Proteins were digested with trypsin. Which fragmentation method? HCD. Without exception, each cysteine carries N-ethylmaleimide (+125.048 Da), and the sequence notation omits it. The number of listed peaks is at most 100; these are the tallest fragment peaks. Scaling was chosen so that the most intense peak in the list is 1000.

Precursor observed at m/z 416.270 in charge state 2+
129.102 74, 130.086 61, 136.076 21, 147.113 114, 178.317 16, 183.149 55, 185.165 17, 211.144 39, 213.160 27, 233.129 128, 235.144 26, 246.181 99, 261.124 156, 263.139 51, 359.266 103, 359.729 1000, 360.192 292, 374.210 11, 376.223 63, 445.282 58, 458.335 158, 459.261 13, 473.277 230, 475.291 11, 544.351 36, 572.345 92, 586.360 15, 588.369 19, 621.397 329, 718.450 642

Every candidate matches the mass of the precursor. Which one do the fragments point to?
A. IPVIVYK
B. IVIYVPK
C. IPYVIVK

Best fit: C

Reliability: very strong, 99%
Explained peaks: y1 147.11; y2 246.18; y3 359.27; y4 458.34; y5 621.40; y6 718.45; y6^2+ 359.73; b2 211.14; b3 374.21; b4 473.28; b5 586.36; y1-H2O 129.10; y1-NH3 130.09; a2 183.15; a4 445.28; internal VI-CO 185.17; internal VI 213.16; internal PY-CO 233.13; internal YV-CO 235.14; internal PY 261.12; internal YV 263.14; internal PYV 360.19; internal YVI 376.22; internal YVIV 475.29; internal PYVIV 572.35; imm(Y) 136.08